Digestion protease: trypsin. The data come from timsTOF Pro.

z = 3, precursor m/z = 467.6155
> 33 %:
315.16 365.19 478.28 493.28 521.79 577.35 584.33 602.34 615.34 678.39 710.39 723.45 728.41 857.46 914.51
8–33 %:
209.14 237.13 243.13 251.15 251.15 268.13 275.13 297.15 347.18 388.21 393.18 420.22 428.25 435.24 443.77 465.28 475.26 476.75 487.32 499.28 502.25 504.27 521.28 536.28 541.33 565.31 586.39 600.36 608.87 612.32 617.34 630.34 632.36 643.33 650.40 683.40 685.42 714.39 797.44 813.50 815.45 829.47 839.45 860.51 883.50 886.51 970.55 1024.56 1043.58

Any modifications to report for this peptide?
Modifications to report: none.

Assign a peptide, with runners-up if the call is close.
1. GKELLHHVQLVK (99%)

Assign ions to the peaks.
723.45 = y6 | 914.51 = b8 | 521.79 = b9^2 | 478.28 = int. HVQL | 678.39 = b6 | 365.19 = int. HVQ | 315.16 = b3 | 493.28 = int. ELLH | 586.39 = y5 | 541.33 = b5 | 1024.56 = b9-H2O | 815.45 = b7 | 650.40 = a6 | 860.51 = y7 | 797.44 = b7-H2O | 297.15 = b3-H2O | 388.21 = int. LHH | 502.25 = int. HHVQ | 487.32 = y4 | 428.25 = b4